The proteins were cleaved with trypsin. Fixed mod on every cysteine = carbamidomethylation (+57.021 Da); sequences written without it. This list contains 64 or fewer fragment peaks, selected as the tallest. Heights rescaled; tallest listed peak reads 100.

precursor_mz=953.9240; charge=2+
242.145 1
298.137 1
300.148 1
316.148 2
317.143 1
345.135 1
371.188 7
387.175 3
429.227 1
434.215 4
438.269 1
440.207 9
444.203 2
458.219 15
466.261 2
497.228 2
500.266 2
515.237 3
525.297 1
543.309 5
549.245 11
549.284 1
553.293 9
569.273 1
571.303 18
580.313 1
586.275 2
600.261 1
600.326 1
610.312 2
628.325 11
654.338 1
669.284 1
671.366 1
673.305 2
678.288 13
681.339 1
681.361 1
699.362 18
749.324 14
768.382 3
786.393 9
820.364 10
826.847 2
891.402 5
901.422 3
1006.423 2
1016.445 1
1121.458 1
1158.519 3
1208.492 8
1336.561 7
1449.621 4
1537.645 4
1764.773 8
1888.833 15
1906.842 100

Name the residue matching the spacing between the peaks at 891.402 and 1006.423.
The gap comes to 115.021. The residue that fits is aspartate (D), residue mass 115.027.

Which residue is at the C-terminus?
Lysine [K].

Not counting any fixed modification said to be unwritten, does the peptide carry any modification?
No reportable modification.

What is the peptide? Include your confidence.
AAIDSLGASDDAAAEDTDAK, 99%

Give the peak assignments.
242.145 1 unknown
298.137 1 unknown
300.148 1 unknown
316.148 2 y3-17
317.143 1 unknown
345.135 1 unknown
371.188 7 b4
387.175 3 unknown
429.227 1 unknown
434.215 4 y4
438.269 1 unknown
440.207 9 b5-18
444.203 2 unknown
458.219 15 b5
466.261 2 unknown
497.228 2 unknown
500.266 2 unknown
515.237 3 unknown
525.297 1 unknown
543.309 5 a6
549.245 11 y5
549.284 1 unknown
553.293 9 b6-18
569.273 1 unknown
571.303 18 b6
580.313 1 unknown
586.275 2 unknown
600.261 1 unknown
600.326 1 a7
610.312 2 b7-18
628.325 11 b7
654.338 1 unknown
669.284 1 unknown
671.366 1 a8
673.305 2 unknown
678.288 13 y6
681.339 1 unknown
681.361 1 b8-18
699.362 18 b8
749.324 14 y7
768.382 3 b9-18
786.393 9 b9
820.364 10 y8
826.847 2 unknown
891.402 5 y9
901.422 3 b10
1006.423 2 y10
1016.445 1 b11
1121.458 1 y11
1158.519 3 b13
1208.492 8 y12
1336.561 7 unknown
1449.621 4 y15
1537.645 4 unknown
1764.773 8 y18
1888.833 15 unknown
1906.842 100 p